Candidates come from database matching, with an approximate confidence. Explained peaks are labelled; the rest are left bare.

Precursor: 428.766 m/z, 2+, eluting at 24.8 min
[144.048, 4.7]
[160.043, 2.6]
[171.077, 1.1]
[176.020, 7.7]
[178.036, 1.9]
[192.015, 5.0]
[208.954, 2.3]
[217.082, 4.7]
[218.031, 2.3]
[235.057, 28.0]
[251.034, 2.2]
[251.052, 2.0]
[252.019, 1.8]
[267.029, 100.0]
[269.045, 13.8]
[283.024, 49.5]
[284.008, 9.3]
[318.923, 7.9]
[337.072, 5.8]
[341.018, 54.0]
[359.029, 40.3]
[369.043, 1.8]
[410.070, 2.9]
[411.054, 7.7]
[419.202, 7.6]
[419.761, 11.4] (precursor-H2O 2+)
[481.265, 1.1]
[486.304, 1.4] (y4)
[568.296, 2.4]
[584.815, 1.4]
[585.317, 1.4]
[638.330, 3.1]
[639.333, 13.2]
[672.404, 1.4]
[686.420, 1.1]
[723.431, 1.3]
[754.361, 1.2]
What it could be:
* LSIGLTPR, probability 0.60
* other, probability 0.40

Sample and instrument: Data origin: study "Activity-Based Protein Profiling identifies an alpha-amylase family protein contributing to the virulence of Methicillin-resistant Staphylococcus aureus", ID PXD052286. Sample from Staphylococcus aureus. Sample details: strain: USA300 JE2; material: cells; medium: tryptic soy agar with 100 mM MgCl2; time: 24 h growth; extract: streptavidin enrichment of probe-labelled proteins. Digest: trypsin. Tandem mass spectra were obtained on LTQ Orbitrap by means of CID fragmentation.